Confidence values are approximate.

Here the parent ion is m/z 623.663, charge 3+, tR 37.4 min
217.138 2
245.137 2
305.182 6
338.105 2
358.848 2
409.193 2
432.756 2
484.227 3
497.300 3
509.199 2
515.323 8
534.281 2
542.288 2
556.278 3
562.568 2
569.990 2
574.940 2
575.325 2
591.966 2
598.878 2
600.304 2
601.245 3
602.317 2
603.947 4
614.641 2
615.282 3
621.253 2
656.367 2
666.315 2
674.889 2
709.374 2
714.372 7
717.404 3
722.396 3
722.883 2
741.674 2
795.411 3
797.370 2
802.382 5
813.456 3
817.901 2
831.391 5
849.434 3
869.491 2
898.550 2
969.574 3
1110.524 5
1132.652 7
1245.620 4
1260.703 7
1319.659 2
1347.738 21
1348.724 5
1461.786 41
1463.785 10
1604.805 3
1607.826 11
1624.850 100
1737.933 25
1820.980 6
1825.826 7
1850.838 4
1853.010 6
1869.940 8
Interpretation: MLYNSQYANRLPIGTK
Match confidence: 0.99
Modified residues: none
Theoretical neutral mass: 1867.9615 Da
Residues the ladder does not order: Y7-A8, N9-L11, P12-I13, G14-K16
Ions assigned:
- 217.138: a2
- 305.182: y3
- 515.323: y5
- 542.288: y14³⁺
- 722.396: y13-H2O²⁺
- 722.883: y13-NH3²⁺
- 898.550: y8
- 1132.652: y10
- 1260.703: y11
- 1347.738: y12
- 1461.786: y13
- 1604.805: b14-NH3
- 1607.826: y14-NH3
- 1624.850: y14
- 1737.933: y15

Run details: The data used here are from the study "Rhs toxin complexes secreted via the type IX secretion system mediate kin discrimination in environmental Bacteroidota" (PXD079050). Organism of origin: Chryseobacterium nematophagum. Sample details: material: culture supernatant (secreted proteins); time: overnight culture; extract: TCA precipitation. The proteins were cleaved with trypsin. Analysis was carried out on timsTOF HT.